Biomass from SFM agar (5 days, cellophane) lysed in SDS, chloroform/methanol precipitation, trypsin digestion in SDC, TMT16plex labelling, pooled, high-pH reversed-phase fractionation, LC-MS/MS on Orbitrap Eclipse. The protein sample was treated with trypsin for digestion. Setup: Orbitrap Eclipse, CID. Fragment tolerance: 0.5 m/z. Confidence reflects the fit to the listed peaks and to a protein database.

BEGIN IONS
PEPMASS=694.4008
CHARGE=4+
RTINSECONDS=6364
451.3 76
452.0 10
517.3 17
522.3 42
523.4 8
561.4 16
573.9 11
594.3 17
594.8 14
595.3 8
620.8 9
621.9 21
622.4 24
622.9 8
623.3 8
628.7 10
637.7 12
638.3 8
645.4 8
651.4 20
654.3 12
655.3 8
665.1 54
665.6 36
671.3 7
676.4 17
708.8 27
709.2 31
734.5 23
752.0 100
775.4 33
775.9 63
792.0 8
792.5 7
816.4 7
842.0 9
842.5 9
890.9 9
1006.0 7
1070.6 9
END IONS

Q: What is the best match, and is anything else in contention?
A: (+304.21)-FDEHEVVLPIVVVTELEAK(+304.21)
Probability correct: 99%
Alternative assignments: none in contention

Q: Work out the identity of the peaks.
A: 451.3 = y1; 522.3 = y2; 523.4 = y2 M+1; 651.4 = y3; 775.4 = y18³⁺; 792.0 = b11²⁺; 816.4 = b4-NH3; 842.0 = b12²⁺; 890.9 = b13²⁺; 1006.0 = b15²⁺

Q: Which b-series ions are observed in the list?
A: b11, b12, b13 and b15.

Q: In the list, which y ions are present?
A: y1, y2, y3 and y18.

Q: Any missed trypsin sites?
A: No, none.